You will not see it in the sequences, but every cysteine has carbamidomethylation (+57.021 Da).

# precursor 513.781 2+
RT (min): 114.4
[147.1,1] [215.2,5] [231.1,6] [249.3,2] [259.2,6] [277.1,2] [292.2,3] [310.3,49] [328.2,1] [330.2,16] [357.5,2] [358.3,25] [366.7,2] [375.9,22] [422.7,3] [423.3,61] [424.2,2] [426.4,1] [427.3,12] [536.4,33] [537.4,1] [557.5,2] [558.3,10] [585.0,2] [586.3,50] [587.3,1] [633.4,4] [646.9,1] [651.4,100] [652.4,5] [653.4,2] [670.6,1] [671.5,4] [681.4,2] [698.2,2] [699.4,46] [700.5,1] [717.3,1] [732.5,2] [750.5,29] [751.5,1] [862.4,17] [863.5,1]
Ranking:
- EFVDLIYK (very high)
Modified residues: none
Formula: C50H75N9O14
Intensity explained: 85%
Bonds covered: 6 of 7
Protein: Ppx/GppA phosphatase N-terminal domain-containing protein (B9G79_13535, A0A1Z3NAN8)
Residues: 109-116
Measured neutral mass: 1025.547 Da
Order not shown by the fragments: E1-F2
Matched peaks: 651.4 (y(5)), 423.3 (y(3)), 586.3 (b(5)-18), 310.3 (y(2)), 699.4 (b(6)-18), 536.4 (y(4)), 750.5 (y(6)), 358.3 (b(3)-18), 375.9 (y(6)(2+)), 862.4 (b(7)-18), 259.2 (b(2)-18), 652.4 (y(5) iso1), 633.4 (y(5)-18), 292.2 (y(2)-18), 424.2 (y(3) iso1), 249.3 (a(2)), 732.5 (y(6)-18), 277.1 (b(2)), 147.1 (y(1)), 587.3 (b(5)-18 iso1), 751.5 (y(6) iso1), 537.4 (y(4) iso1)

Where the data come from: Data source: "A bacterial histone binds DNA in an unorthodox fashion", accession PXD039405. Recorded for this sample: organism: Bdellovibrio bacteriovorus; material: cells; extract: sucrose gradient top fraction (soluble cytosolic proteins); method: LTQ Orbitrap Velos, CID, 120 min stepped gradient. Protease for the digest: trypsin. Precursors were fragmented using CID. MS2 resolution: low (0.5 m/z tolerance).